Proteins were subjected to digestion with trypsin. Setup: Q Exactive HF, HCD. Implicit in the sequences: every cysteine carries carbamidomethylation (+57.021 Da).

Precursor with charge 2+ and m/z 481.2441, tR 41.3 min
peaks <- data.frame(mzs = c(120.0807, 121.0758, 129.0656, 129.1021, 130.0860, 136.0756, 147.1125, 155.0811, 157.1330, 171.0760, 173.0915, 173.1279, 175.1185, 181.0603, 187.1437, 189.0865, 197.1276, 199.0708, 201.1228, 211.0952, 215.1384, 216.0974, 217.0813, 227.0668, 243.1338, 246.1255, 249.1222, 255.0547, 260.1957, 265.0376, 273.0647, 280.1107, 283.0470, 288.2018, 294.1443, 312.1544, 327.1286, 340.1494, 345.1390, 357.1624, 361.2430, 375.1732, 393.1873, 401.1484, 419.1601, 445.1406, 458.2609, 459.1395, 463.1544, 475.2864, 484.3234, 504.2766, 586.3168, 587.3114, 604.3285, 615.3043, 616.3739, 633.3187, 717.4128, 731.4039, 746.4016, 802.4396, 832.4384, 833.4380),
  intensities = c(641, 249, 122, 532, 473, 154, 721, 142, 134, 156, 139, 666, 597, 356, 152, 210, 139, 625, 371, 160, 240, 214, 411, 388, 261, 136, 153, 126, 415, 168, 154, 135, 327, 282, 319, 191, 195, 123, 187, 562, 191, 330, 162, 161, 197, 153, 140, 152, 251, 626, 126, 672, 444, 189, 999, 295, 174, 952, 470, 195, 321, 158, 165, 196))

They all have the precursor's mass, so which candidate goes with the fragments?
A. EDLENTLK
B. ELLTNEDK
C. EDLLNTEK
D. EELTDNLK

Select A (EDLENTLK). Tally of matched b and y ions: 7 for A, 3 for B, 5 for C and 3 for D.

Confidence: 99%
Peak identities:
y1	147.1125
y2	260.1957
y3	361.2430
y4	475.2864
y5	604.3285
y6	717.4128
y7	832.4384
y1-H2O	129.1021
y1-NH3	130.0860
y4-NH3	458.2609
y5-H2O	586.3168
b2-H2O	227.0668
b3-H2O	340.1494
a2	217.0813
int ENT-H2O	327.1286
int ENT	345.1390